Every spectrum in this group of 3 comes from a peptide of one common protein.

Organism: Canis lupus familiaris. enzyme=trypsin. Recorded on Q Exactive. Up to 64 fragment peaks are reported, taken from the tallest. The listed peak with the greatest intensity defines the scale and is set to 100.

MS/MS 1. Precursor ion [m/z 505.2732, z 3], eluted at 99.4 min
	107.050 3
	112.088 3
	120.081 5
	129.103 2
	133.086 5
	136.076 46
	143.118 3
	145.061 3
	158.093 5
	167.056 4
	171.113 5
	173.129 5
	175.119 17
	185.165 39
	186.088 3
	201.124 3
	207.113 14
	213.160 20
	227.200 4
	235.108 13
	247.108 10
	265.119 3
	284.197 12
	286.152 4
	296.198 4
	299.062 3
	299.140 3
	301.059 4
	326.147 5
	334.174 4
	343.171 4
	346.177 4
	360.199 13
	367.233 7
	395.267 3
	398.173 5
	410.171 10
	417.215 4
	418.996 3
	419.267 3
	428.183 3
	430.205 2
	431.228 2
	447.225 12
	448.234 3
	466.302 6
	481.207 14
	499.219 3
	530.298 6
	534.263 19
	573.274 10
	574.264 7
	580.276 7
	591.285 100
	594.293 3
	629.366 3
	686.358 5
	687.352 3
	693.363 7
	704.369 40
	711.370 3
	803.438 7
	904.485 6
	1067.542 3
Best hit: LVAYYTVIGSSGQR, confident, 99%
Interpreted peaks: {"imm R-NH3": 112.088, "imm Y": 136.076, "internal VA-CO": 143.118, "internal GS": 145.061, "y1-NH3": 158.093, "internal VA": 171.113, "internal TV-CO": 173.129, "y1": 175.119, "a2": 185.165, "internal GQ": 186.088, "internal TV": 201.124, "internal AY-CO": 207.113, "b2": 213.160, "internal AY": 235.108, "internal YT-H2O": 247.108, "internal YT": 265.119, "b3": 284.197, "y2-NH3": 286.152, "internal VAY": 334.174, "y3-NH3": 343.171, "y3": 360.199, "internal AYY": 398.173, "internal YYT-H2O": 410.171, "internal YYT": 428.183, "y4-NH3": 430.205, "internal AYYT": 499.219, "y5": 534.263, "y6-H2O": 573.274, "y6-NH3": 574.264, "y6": 591.285, "y7-H2O": 686.358, "b6-H2O": 693.363, "y7": 704.369, "b6": 711.370, "y8": 803.438, "y9": 904.485, "y10": 1067.542}

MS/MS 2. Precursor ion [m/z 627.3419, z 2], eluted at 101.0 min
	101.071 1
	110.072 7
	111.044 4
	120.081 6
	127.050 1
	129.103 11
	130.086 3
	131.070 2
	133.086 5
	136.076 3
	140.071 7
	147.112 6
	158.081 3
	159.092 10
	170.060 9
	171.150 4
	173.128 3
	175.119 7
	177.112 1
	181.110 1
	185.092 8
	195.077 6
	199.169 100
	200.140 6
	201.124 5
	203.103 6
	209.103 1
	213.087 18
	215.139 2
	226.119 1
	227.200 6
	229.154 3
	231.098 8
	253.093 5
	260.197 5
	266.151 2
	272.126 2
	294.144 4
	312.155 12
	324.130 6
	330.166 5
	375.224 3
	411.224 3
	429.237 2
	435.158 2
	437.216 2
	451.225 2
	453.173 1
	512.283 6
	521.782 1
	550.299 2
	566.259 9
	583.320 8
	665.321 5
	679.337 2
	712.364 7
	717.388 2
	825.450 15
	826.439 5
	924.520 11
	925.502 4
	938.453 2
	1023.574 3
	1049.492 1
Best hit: ETVVLEAHDLK, confident, 99%
Interpreted peaks: {"imm H": 110.072, "y1-H2O": 129.103, "y1-NH3": 130.086, "y1": 147.112, "a2": 203.103, "b2-H2O": 213.087, "b2": 231.098, "y2": 260.197, "b3-H2O": 312.155, "internal AHD": 324.130, "b3": 330.166, "y3": 375.224, "b4-H2O": 411.224, "b4": 429.237, "internal AHDL": 437.216, "internal EAHD": 453.173, "y4": 512.283, "y5": 583.320, "y6": 712.364, "y7": 825.450, "y8": 924.520}

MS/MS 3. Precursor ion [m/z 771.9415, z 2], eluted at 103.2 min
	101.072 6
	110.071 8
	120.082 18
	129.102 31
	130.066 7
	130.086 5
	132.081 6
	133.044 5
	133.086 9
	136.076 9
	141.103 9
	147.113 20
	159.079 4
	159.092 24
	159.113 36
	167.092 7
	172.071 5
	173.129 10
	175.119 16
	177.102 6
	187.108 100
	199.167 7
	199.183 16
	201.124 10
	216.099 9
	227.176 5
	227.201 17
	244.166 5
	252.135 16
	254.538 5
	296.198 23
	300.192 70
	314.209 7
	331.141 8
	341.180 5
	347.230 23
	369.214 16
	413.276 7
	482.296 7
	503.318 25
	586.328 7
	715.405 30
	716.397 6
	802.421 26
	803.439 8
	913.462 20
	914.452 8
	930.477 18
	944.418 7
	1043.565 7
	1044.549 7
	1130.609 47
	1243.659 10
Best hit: SVIISIQSPDGVTVK, confident, 99%
Interpreted peaks: {"imm Q": 101.072, "y1-H2O": 129.102, "y1-NH3": 130.086, "y1": 147.113, "a2": 159.113, "internal IS-CO": 173.129, "b2": 187.108, "internal IS": 201.124, "internal QS": 216.099, "internal II": 227.176, "internal IIS-H2O": 296.198, "b3": 300.192, "internal IIS": 314.209, "y3": 347.230, "b4": 413.276, "b5-H2O": 482.296, "y5": 503.318, "y7": 715.405, "y8": 802.421, "y9-NH3": 913.462, "y9": 930.477, "y10": 1043.565, "y11": 1130.609}

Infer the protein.
Complement C3 (C3, A0A8C0NYP3).